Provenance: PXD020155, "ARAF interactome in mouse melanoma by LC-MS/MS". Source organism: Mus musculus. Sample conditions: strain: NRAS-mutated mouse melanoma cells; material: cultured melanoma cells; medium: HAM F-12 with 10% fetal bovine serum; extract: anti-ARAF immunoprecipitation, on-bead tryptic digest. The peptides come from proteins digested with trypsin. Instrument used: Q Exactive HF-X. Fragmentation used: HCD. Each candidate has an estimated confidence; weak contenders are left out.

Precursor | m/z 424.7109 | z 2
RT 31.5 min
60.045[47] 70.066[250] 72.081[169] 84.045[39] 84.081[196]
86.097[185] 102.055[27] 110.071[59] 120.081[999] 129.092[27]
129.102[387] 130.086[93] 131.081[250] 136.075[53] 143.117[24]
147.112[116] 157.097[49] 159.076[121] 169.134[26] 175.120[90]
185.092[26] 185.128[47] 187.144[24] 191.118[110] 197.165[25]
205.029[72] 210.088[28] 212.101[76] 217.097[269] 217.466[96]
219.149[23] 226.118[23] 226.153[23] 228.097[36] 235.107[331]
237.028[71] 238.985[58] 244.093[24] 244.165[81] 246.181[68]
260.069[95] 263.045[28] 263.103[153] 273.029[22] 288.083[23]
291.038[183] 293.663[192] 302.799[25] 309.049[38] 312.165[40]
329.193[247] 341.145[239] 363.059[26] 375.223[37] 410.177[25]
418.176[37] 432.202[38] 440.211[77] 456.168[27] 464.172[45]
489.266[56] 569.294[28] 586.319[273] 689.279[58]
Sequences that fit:
  FDPNEVK (prob. 0.99)
PTMs: none; Monoisotopic mass: 847.4076 Da; Precursor error: -0.4 ppm; Cleavages seen: 5 of 6; Protein: Large ribosomal subunit protein uL11 (Rpl12, P35979); Precursor neutral mass: 847.407 Da; Order not shown by the fragments: F1-D2
Peaks accounted for:
60.045[47] [?] 70.066[250] [imm P] 72.081[169] [imm V] 84.045[39] [imm E-H2O] 84.081[196] [imm K-NH3]
86.097[185] [?] 102.055[27] [imm E] 110.071[59] [?] 120.081[999] [imm F] 129.092[27] [?]
129.102[387] [y(1)-H2O] 130.086[93] [y(1)-NH3] 131.081[250] [?] 136.075[53] [?] 143.117[24] [?]
147.112[116] [y(1)] 157.097[49] [?] 159.076[121] [?] 169.134[26] [?] 175.120[90] [?]
185.092[26] [?] 185.128[47] [?] 187.144[24] [?] 191.118[110] [?] 197.165[25] [?]
205.029[72] [?] 210.088[28] [?] 212.101[76] [int(PN)] 217.097[269] [?] 217.466[96] [?]
219.149[23] [?] 226.118[23] [?] 226.153[23] [?] 228.097[36] [?] 235.107[331] [a(2)]
237.028[71] [?] 238.985[58] [?] 244.093[24] [int(NE)] 244.165[81] [?] 246.181[68] [y(2)]
260.069[95] [?] 263.045[28] [?] 263.103[153] [b(2)] 273.029[22] [?] 288.083[23] [?]
291.038[183] [?] 293.663[192] [y(5)++] 302.799[25] [?] 309.049[38] [?] 312.165[40] [?]
329.193[247] [?] 341.145[239] [int(PNE)] 363.059[26] [?] 375.223[37] [y(3)] 410.177[25] [?]
418.176[37] [?] 432.202[38] [?] 440.211[77] [int(PNEV)] 456.168[27] [?] 464.172[45] [?]
489.266[56] [y(4)] 569.294[28] [y(5)-NH3] 586.319[273] [y(5)] 689.279[58] [?]